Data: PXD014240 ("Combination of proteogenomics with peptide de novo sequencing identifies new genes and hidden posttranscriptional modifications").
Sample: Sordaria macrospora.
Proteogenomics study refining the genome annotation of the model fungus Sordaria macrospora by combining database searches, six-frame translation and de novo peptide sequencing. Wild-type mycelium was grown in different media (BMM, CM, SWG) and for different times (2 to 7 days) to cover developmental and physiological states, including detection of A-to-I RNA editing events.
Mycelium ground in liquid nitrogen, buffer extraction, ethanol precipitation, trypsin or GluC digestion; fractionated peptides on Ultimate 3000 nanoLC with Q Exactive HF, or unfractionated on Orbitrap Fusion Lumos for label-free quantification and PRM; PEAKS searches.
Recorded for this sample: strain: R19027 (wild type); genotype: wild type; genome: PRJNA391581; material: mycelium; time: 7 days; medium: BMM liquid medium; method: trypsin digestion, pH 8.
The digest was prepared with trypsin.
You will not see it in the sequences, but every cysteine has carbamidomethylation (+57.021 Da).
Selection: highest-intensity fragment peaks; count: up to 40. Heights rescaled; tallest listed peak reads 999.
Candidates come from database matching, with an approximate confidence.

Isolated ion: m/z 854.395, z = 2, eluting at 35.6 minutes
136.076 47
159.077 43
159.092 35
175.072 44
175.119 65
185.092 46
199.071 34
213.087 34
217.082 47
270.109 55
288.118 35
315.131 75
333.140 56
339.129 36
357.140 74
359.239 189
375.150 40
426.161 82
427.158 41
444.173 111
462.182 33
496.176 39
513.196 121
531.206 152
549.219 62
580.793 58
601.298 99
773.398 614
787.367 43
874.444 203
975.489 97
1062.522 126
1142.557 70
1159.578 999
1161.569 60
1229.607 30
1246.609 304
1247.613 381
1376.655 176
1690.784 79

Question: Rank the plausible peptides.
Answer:
1. SSGTESPSTTPMADAIR (confident)

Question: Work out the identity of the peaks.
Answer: 159.077 (internal-GT); 175.072 (b2); 175.119 (y1); 185.092 (internal-SP); 199.071 (internal-ES-18); 217.082 (internal-ES); 270.109 (internal-GTE-18); 288.118 (internal-GTE); 315.131 (b4-18); 333.140 (b4); 359.239 (y3); 375.150 (internal-SGTE); 444.173 (b5-18); 462.182 (b5); 531.206 (b6-18); 549.219 (b6); 773.398 (y7); 874.444 (y8); 975.489 (y9); 1062.522 (y10); 1142.557 (y11-17); 1159.578 (y11); 1246.609 (y12); 1247.613 (y12 isotope)

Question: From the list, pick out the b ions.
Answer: b2, b4, b5 and b6.

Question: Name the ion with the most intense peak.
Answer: m/z 1159.578 is assigned as y11, that is, the last 11 residues (PSTTPMADAIR), charge 1+.